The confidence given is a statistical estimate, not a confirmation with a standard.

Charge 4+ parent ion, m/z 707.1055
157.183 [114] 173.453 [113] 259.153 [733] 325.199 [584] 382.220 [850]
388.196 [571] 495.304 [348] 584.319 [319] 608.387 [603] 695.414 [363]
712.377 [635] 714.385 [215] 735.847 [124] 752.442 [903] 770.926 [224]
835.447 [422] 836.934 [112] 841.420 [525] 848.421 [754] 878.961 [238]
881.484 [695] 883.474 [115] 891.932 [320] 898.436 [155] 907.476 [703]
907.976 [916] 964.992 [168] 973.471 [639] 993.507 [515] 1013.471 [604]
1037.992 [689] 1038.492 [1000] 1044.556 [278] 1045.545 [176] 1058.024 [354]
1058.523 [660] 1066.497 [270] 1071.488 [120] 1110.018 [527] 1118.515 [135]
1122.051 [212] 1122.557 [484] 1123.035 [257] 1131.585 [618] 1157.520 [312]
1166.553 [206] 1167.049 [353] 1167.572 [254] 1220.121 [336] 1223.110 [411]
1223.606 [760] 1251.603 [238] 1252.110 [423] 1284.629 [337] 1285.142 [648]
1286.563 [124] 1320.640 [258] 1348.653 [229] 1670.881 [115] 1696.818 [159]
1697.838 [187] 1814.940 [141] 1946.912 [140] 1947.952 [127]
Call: LGHGLLSGEYSKPALESGDGEQVPEQK
Reliability: confident, 99%
Runners-up: none in contention
Calculated mass: 2824.3879 Da; Precursor error: +1.8 ppm; Explained intensity: 90%; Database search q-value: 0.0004; Organism: Mus musculus
Peaks accounted for:
157.183 [114][unknown] 173.453 [113][unknown] 259.153 [733][z2] 325.199 [584][c3] 382.220 [850][c4]
388.196 [571][z3] 495.304 [348][c5] 584.319 [319][z5] 608.387 [603][c6] 695.414 [363][c7]
712.377 [635][z6] 714.385 [215][c14++] 735.847 [124][z14++] 752.442 [903][c8] 770.926 [224][c15++]
835.447 [422][c16++] 836.934 [112][unknown] 841.420 [525][z7] 848.421 [754][z16++] 878.961 [238][c17++]
881.484 [695][c9] 883.474 [115][unknown] 891.932 [320][z17++] 898.436 [155][z8] 907.476 [703][c18++]
907.976 [916][c18++ iso1] 964.992 [168][c19++] 973.471 [639][z18++] 993.507 [515][c20++] 1013.471 [604][z9]
1037.992 [689][z19++] 1038.492 [1000][z19++ iso1] 1044.556 [278][c10] 1045.545 [176][unknown] 1058.024 [354][c21++]
1058.523 [660][c21++ iso1] 1066.497 [270][z20++] 1071.488 [120][unknown] 1110.018 [527][z21++] 1118.515 [135][unknown]
1122.051 [212][c22++] 1122.557 [484][c22++ iso1] 1123.035 [257][unknown] 1131.585 [618][c11] 1157.520 [312][z11]
1166.553 [206][z22++] 1167.049 [353][z22++ iso1] 1167.572 [254][unknown] 1220.121 [336][c24++] 1223.110 [411][z23++]
1223.606 [760][z23++ iso1] 1251.603 [238][z24++] 1252.110 [423][z24++ iso1] 1284.629 [337][c25++] 1285.142 [648][c25++ iso1]
1286.563 [124][z12] 1320.640 [258][unknown] 1348.653 [229][c26++] 1670.881 [115][unknown] 1696.818 [159][unknown]
1697.838 [187][unknown] 1814.940 [141][unknown] 1946.912 [140][unknown] 1947.952 [127][unknown]

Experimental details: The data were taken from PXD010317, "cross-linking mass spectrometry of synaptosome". Sample from Mus musculus. Sample details: run type: fraction series; strain: C57BL/6; material: cerebellum; extract: synaptosome fraction; treatment: DSSO cross-linking; fraction: SCX fraction 17. Protease used: trypsin. Recorded with ETD fragmentation (instrument: LTQ Orbitrap Elite).